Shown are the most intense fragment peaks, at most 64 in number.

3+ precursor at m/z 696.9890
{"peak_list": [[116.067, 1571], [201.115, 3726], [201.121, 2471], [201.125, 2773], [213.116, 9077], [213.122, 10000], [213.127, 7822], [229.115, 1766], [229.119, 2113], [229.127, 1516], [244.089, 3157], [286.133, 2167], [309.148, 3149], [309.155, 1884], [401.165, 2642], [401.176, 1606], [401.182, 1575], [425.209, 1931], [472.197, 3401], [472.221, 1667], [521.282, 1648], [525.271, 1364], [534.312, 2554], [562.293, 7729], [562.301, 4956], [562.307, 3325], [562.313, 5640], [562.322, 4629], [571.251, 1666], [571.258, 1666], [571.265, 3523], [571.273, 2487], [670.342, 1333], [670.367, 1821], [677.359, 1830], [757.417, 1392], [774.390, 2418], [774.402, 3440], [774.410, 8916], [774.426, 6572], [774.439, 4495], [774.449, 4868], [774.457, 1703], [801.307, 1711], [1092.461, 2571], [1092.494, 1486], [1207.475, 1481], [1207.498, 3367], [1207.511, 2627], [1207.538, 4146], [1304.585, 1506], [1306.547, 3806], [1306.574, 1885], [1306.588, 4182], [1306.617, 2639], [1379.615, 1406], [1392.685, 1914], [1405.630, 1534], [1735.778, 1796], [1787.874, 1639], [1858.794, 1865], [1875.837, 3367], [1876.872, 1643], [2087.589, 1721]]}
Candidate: DLGDAVVDGENDDPRPPNPP - 99%
Theoretical neutral mass: 2087.9396 Da
Explained intensity: 27%
Cleavages seen: 12 of 19
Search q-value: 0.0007
Measured neutral mass: 2087.945 Da
Annotated peaks: {"213.122": "y2", "774.426": "y7", "472.197": "b5", "562.307": "internal PRPPN", "244.089": "internal GDA", "201.125": "a2", "401.165": "b4", "571.273": "b6", "286.133": "b3", "229.119": "b2", "309.155": "y3-18", "1858.794": "b18-18", "677.359": "y6", "521.282": "y5", "1876.872": "b18", "116.067": "y1", "1304.585": "y12", "757.417": "y7-17", "670.342": "b7"}

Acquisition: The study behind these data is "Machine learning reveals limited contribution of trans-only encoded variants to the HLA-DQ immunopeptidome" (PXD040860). Organism: Homo sapiens. No protease was added before measurement. Source instrument: TripleTOF 5600.